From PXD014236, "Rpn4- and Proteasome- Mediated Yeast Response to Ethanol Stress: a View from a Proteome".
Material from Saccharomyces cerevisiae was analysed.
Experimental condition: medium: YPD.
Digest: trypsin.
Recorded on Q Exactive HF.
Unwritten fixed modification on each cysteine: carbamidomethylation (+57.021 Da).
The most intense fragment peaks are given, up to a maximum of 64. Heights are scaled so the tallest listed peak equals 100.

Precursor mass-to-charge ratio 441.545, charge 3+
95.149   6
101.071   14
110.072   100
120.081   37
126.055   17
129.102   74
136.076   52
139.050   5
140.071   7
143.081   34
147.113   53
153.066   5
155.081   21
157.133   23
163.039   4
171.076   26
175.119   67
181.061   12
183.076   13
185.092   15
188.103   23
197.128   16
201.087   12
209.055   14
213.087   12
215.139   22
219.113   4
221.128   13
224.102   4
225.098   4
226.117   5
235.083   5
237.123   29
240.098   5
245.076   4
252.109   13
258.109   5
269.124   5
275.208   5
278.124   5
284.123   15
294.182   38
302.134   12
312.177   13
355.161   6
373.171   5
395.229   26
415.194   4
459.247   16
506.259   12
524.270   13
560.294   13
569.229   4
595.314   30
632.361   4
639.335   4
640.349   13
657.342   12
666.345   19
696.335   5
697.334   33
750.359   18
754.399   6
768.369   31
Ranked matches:
1) DTNHTPPTFHR	99%
PTMs: none | Formula: C57H83N19O18 | Calculated monoisotopic mass: 1321.6163 Da | Bonds covered: 6 of 10 | Organism: Saccharomyces cerevisiae | Residues whose order the peaks leave open: D1-T5
Assigned peaks: 110.072 Imm-H | 120.081 Imm-F | 175.119 y1 | 312.177 y2 | 373.171 b7-H2O^2 | 459.247 y3 | 560.294 y4 | 569.229 b5 | 639.335 y5-H2O | 657.342 y5 | 754.399 y6